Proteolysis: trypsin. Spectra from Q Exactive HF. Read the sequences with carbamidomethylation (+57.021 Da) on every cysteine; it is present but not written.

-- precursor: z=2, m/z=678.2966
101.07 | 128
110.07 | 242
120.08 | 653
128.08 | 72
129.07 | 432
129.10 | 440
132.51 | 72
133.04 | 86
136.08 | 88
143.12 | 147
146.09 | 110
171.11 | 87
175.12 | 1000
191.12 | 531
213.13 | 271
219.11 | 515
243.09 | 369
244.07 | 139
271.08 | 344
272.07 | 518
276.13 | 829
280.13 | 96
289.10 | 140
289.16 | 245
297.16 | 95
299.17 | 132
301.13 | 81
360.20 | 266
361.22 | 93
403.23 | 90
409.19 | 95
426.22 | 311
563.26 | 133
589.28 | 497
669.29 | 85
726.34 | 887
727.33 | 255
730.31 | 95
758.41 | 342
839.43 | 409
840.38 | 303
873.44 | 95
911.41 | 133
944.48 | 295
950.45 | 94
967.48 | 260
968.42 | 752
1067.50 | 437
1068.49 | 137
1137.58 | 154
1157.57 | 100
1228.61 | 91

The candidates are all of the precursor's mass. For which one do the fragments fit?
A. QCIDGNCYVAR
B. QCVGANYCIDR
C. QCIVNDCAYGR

The answer is B. Matched b and y ion counts: 3 for A, 9 for B and 4 for C.

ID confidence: near certain, 99%
Annotated peaks: y1 (175.12) | y5 (726.34) | y8 (968.42) | b2-NH3 (272.07) | y9 (1067.50) | b2-H2O (271.08) | y6 (840.38) | b2 (289.10) | y7 (911.41) | y4 (563.26) | a1 (101.07) | y3 (403.23) | immonium Y (136.08) | immonium C(cam) (133.04) | precursor-H2O++ (669.29)